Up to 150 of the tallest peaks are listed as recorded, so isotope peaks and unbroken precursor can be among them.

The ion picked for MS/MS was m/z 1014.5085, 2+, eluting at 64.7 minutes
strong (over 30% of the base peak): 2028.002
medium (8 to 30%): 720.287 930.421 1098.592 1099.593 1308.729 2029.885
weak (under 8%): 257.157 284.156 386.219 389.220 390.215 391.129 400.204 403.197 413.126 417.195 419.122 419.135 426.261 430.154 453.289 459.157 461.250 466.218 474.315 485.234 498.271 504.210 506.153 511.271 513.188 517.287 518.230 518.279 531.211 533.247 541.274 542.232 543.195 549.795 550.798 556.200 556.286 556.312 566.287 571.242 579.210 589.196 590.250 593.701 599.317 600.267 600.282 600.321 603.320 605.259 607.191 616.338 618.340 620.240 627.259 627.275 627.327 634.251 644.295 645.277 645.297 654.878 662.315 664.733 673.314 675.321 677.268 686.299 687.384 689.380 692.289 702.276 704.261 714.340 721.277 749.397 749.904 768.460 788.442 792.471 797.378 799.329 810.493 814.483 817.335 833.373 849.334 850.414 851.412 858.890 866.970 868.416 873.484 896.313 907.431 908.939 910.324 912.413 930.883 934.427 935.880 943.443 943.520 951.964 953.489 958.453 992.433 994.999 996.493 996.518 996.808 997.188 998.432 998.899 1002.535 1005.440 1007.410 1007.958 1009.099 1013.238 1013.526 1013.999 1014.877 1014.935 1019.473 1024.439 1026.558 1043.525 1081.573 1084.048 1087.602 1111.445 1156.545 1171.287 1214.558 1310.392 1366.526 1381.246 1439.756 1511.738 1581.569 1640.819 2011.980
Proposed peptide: ITDSDGMPLPGASVAVQGGQK
Reliability: 99%
Mods: none | Elemental formula: C85H142N24O31S | Theoretical neutral mass: 2026.9994 Da | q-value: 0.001 | Observed mass: 2027.002 Da | Specificity: one end was not made by the enzyme | Order taken from the database: I1-T2, D3-S4, D5-G6, P10-A12, S13-V14, G18-K21
Fragment assignments: y4 at 389.22; y6 +VQ at 616.34; y7 +A at 687.38; y9 +SV at 873.48; y12 +PGA at 1098.59; y12++ at 549.80; y14 +PL at 1308.73; y14++ at 654.88; y15 +M at 1439.76; y19++ at 907.43; b4 at 417.20; b7 +DGM at 720.29; b8 +P at 817.34; b9 +L at 930.42; b16 at 1511.74; y6-NH3 at 599.32; y12-NH3 at 1081.57; b6-H2O at 571.24; b7-H2O at 702.28; b8-H2O at 799.33; b9-H2O at 912.41; a7 at 692.29; parent at 2028.00; internal SDGM at 391.13; y6-NH3 13C at 600.32; y12 13C at 1099.59

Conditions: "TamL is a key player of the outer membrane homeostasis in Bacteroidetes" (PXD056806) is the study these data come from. The sample originates from Flavobacterium johnsoniae. Sample details: medium: CYE medium. For digestion, trypsin was used. Data acquired on timsTOF Pro.